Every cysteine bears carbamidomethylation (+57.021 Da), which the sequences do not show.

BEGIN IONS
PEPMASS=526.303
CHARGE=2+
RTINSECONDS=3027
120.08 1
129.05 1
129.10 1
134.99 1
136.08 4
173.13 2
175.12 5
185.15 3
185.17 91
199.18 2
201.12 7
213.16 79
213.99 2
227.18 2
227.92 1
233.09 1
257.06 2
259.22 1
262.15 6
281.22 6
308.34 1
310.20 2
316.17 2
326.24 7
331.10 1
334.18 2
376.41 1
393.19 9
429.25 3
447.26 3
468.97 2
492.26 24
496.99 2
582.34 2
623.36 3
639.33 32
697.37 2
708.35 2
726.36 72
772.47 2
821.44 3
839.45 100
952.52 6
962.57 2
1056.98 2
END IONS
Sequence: VLLSFVMSR
Confidence: very strong, 99%
Modifications: none | Monoisotopic mass: 1050.5896 Da | Backbone bonds with an ion: 8 of 8 | From protein: Protein FAM234B (FAM234B, A2RU67) | Organism: Homo sapiens | Measured neutral mass: 1050.591 Da
Peak annotations: imm. F at 120.08; int. LS-CO at 173.13; y(1) at 175.12; a(2) at 185.17; int. LL-CO at 199.18; int. LS at 201.12; b(2) at 213.16; int. LL at 227.18; y(2) at 262.15; int. SFV-H2O at 316.17; b(3) at 326.24; int. SFV at 334.18; y(3) at 393.19; int. LSFV at 447.26; y(4) at 492.26; y(5) at 639.33; y(6)-H2O at 708.35; y(6) at 726.36; y(7)-H2O at 821.44; y(7) at 839.45; y(8) at 952.52

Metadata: The specimen is from Homo sapiens. Acquired with HCD fragmentation.